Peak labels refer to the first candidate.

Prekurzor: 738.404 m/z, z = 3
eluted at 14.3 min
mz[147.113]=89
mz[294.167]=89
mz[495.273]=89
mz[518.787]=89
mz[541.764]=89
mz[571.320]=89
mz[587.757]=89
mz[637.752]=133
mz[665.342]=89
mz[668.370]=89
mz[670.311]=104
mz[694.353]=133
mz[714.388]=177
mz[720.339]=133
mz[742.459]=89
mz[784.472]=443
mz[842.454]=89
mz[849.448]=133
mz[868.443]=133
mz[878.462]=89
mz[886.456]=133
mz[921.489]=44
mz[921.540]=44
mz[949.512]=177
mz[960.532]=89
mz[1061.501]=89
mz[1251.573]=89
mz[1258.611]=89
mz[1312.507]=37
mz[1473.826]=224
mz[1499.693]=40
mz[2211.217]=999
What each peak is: y6+ 694.353; y8+ +IA 878.462; y9+ +A 949.512; y15++ 842.454; y17++ +HV 960.532; b9++ 518.787; b12++ +DIA 668.370
Top candidate: VGHHVIKHQDIAIAESGVFR (confidence 90%)
Mods: none
Share of listed intensity explained: 17%
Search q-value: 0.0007
Residues whose order the peaks leave open: V1-H3, H4-V5, I6-Q9, D10-I11, I13-A14, E15-R20

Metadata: The sample: organism: Schwanniomyces etchellsii; strain: CECT 11406; material: yeast cells. The digest was prepared with trypsin. The spectra were recorded on TripleTOF 6600+.